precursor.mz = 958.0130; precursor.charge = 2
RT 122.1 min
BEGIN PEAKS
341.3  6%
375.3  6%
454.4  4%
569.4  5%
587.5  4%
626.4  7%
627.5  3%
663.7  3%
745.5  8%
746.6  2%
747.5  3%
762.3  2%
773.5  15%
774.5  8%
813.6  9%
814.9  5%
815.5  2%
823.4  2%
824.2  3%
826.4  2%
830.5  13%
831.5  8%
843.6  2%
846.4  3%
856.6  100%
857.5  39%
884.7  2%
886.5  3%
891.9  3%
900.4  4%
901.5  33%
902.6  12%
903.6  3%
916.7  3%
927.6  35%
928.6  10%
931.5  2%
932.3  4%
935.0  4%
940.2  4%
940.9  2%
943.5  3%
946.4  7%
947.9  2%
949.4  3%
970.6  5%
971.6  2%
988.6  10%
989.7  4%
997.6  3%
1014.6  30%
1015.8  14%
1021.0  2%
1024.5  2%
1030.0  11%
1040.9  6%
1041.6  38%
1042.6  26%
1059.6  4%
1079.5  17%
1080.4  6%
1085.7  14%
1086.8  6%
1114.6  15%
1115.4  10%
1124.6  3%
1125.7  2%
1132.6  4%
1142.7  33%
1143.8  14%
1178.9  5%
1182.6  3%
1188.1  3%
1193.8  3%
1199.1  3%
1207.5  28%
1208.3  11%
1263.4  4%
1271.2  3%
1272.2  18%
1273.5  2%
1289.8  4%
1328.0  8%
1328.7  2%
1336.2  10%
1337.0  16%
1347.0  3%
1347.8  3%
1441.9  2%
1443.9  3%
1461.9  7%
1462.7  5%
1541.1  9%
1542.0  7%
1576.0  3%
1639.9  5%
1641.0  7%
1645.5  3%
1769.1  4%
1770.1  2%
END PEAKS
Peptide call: [Carbamidomethyl]-VIAIDGFGASAPGDLVVEK - leaning
Marked peaks: b3 341.3 | y3 375.3 | b4 454.4 | y5 587.5 | b6 626.4 | b6 iso1 627.5 | a7 745.5 | b7 773.5 | b7 iso1 774.5 | b8 830.5 | b8 iso1 831.5 | y8 856.6 | y8 iso1 857.5 | b9 901.5 | b9 iso1 902.6 | y9 927.6 | y9 iso1 928.6 | b10-H2O 970.6 | b10-H2O iso1 971.6 | b10 988.6 | b10 iso1 989.7 | y10-NH3 997.6 | y10 1014.6 | y10 iso1 1015.8 | b11-H2O 1041.6 | b11-H2O iso1 1042.6 | b11 1059.6 | y11 1085.7 | y11 iso1 1086.8 | y12-H2O 1124.6 | y12 1142.7 | y12 iso1 1143.8 | y13 1289.8 | b15 1441.9 | y15 1461.9 | y15 iso1 1462.7 | b17 1639.9 | b18 1769.1 | b18 iso1 1770.1

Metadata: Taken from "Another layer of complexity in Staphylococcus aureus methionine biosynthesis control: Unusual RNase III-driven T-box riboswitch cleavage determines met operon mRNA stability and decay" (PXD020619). This sample is of Staphylococcus aureus subsp. aureus str. Newman origin. Conditions of this sample: strain: Newman; material: cells; medium: chemically defined medium without methionine; treatment: methionine addition after methionine deprivation; dose: 10 mM methionine; time: 60 min after methionine addition; method: Orbitrap Elite, label-free. Proteins were proteolysed with trypsin. The experiment used CID for fragmentation. The fragment scans are low resolution (about ±0.5 m/z).